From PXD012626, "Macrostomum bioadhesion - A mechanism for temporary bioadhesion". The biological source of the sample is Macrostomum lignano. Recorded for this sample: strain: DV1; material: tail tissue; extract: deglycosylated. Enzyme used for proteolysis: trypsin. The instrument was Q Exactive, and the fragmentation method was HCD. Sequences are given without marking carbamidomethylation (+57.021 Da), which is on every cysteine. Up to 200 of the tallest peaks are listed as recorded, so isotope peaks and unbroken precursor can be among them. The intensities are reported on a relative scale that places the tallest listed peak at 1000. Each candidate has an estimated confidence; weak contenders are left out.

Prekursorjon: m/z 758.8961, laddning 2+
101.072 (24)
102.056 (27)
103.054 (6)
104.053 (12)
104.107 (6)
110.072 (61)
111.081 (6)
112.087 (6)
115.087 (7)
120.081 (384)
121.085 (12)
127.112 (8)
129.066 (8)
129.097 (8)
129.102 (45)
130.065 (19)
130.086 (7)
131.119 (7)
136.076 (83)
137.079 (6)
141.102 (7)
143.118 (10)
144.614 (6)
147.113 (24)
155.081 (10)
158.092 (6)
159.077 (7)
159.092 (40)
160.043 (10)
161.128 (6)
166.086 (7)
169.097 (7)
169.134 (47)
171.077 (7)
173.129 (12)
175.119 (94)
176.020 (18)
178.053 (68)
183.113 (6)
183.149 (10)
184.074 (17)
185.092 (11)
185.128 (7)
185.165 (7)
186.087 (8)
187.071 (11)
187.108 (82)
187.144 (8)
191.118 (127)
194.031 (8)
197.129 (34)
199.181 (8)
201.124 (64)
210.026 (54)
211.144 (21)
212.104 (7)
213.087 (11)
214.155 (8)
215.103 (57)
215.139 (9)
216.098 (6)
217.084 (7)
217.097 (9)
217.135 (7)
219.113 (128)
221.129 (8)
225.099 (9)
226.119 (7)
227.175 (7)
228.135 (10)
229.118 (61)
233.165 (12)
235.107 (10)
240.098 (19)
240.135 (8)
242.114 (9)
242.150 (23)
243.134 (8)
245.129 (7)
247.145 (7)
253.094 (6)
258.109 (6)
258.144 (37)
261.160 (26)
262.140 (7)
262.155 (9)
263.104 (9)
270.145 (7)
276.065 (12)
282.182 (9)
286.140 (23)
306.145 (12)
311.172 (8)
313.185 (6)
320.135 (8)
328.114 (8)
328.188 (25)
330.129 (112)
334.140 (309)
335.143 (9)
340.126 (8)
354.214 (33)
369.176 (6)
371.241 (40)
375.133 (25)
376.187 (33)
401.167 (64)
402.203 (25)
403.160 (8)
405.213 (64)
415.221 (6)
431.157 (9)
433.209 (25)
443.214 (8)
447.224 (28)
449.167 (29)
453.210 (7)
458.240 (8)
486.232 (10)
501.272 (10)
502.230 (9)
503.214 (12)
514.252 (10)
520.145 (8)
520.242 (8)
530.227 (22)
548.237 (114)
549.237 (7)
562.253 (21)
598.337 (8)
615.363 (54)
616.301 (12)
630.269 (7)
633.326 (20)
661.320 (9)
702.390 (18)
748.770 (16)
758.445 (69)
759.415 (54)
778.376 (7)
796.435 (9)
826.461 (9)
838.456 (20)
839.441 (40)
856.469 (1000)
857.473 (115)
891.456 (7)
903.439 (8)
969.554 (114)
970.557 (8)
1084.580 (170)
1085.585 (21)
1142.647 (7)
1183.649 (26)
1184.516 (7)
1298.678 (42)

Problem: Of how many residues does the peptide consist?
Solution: Residues: 14.

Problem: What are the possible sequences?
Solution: FADVDIPGSPFPVR (confident)

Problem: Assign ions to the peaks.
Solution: 112.09 (imm R-NH3), 120.08 (imm F), 121.09 (imm F isotope), 155.08 (internal PG), 158.09 (y1-NH3), 159.08 (internal AD-CO), 169.13 (internal PV-CO), 175.12 (y1), 183.15 (internal IP-CO), 185.09 (internal SP), 187.07 (internal AD), 187.11 (internal DV-CO), 191.12 (a2), 197.13 (internal PV), 201.12 (internal DI-CO), 211.14 (internal IP), 215.10 (internal DV), 217.14 (internal PF-CO), 219.11 (b2), 229.12 (internal DI), 242.11 (internal PGS), 245.13 (internal PF), 286.14 (internal ADV), 306.15 (a3), 328.19 (internal VDI), 330.13 (internal DVD), 334.14 (b3), 335.14 (b3 isotope), 354.21 (y3-NH3), 371.24 (y3), 401.17 (internal ADVD), 405.21 (a4), 433.21 (b4), 443.21 (internal DVDI), 486.23 (internal PGSPF), 520.24 (a5), 530.23 (b5-H2O), 548.24 (b5), 549.24 (b5 isotope), 598.34 (y5-NH3), 615.36 (y5), 633.33 (a6), 661.32 (b6), 702.39 (y6), 838.46 (y8-H2O), 839.44 (y8-NH3), 856.47 (y8), 857.47 (y8 isotope), 969.55 (y9), 970.56 (y9 isotope), 1084.58 (y10), 1085.59 (y10 isotope), 1183.65 (y11), 1298.68 (y12)

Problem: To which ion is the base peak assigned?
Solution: The ion observed at m/z 856.469 is y8. It represents the last 8 residues (PGSPFPVR), charge 1+.

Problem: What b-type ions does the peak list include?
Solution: b2, b3, b4, b5 and b6.

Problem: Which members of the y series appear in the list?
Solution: y1, y3, y5, y6, y8, y9, y10, y11 and y12.